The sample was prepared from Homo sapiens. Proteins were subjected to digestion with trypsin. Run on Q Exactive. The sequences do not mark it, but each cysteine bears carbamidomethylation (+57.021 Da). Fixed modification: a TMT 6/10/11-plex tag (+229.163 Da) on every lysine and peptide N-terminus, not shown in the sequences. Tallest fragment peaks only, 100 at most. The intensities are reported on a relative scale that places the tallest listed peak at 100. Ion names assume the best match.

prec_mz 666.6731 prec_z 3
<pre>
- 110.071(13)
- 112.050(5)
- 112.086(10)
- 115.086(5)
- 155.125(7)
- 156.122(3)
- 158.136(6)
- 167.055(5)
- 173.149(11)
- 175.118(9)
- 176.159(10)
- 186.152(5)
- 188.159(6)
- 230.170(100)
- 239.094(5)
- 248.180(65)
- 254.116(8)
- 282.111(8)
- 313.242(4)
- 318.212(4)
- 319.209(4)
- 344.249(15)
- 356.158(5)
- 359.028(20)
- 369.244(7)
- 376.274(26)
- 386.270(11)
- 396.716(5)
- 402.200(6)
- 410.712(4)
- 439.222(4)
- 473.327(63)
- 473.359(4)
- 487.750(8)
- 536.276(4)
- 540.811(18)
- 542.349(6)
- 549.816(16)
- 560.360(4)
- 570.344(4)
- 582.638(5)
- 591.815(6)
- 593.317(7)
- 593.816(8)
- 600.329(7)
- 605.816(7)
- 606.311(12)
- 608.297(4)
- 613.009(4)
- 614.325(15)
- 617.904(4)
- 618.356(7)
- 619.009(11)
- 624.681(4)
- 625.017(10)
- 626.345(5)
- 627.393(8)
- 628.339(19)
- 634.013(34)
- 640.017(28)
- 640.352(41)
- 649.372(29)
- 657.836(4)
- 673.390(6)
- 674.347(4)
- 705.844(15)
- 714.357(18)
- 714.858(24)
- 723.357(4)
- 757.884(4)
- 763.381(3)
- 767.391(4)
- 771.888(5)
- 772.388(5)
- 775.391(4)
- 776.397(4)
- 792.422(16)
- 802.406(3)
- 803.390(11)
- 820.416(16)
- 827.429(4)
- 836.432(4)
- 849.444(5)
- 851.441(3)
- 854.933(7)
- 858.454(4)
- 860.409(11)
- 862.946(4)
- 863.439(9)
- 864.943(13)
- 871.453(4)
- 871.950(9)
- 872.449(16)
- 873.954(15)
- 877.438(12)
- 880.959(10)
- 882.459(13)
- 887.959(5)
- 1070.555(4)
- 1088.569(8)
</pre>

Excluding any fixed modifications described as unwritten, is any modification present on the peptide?
Yes, namely phosphorylation on S11.

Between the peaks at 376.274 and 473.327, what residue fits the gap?
The spacing of 97.053 matches proline (P), whose residue mass is 97.053.

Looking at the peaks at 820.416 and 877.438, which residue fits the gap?
Observed 57.022, residue mass 57.021, matched to glycine (G).

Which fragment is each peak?
m/z 112.086: imm(R-NH3)
m/z 230.170: whole tag
m/z 376.274: y1
m/z 386.270: b1
m/z 402.200: b5-NH3^2
m/z 410.712: b5^2
m/z 439.222: b6^2
m/z 473.327: y2
m/z 487.750: b7^2
m/z 536.276: b8^2
m/z 540.811: y8-H3PO4^2
m/z 542.349: y3-H3PO4
m/z 605.816: b9-NH3^2
m/z 614.325: b9^2
m/z 634.013: p-H3PO4^3
m/z 673.390: y4-H3PO4
m/z 674.347: b4-NH3
m/z 714.357: b11-H3PO4^2
m/z 714.858: b11-H3PO4^2 isotope
m/z 757.884: y12-H3PO4^2
m/z 792.422: a5
m/z 802.406: b5-H2O
m/z 803.390: b5-NH3
m/z 820.416: b5
m/z 849.444: a6
m/z 860.409: b6-NH3
m/z 877.438: b6

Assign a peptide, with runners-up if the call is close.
{"RMSSEGPPRMS(+79.97)PK": 0.99}

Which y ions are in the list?
y1 and y2.